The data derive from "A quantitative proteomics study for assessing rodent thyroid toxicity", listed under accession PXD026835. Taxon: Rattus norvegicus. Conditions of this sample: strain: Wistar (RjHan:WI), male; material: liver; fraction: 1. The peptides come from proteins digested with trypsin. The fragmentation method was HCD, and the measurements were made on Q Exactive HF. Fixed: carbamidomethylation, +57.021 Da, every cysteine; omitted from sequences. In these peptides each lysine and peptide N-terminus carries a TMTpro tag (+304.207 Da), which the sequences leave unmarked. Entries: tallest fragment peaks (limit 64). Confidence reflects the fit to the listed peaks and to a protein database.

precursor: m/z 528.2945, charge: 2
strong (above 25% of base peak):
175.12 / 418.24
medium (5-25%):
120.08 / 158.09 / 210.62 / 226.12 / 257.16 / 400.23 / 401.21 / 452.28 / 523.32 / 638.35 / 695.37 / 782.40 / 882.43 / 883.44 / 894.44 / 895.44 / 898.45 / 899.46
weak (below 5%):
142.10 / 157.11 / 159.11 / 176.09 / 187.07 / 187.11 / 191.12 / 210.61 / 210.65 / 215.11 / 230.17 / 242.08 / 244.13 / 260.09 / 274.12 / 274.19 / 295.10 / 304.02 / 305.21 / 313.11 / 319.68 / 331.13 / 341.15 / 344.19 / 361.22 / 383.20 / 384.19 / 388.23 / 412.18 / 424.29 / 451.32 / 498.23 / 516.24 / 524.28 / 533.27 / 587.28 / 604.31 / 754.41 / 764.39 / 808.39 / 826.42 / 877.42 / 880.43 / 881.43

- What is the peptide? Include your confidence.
  1. FADGSVR	very strong, 99%

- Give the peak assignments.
  175.12 y1 | 274.19 y2 | 361.22 y3 | 418.24 y4 | 533.27 y5 | 604.31 y6 | 452.28 b1 | 523.32 b2 | 638.35 b3 | 695.37 b4 | 782.40 b5 | 157.11 y1-H2O | 158.09 y1-NH3 | 257.16 y2-NH3 | 344.19 y3-NH3 | 400.23 y4-H2O | 401.21 y4-NH3 | 516.24 y5-NH3 | 587.28 y6-NH3 | 764.39 b5-H2O | 424.29 a1 | 754.41 a5 | 159.11 int SV-CO | 187.07 int AD | 187.11 int SV | 226.12 int GSV-H2O | 242.08 int DGS-H2O | 244.13 int GSV | 260.09 int DGS | 331.13 int ADGS | 120.08 imm(F) | 305.21 cleaved tag

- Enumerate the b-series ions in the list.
  b1, b2, b3, b4 and b5.

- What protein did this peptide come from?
  Succinate dehydrogenase [ubiquinone] flavoprotein subunit, mitochondrial (Sdha, Q920L2), residues 493 to 499.

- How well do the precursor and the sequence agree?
  The mass error is +1.2 ppm, as the calculated m/z is 528.2939.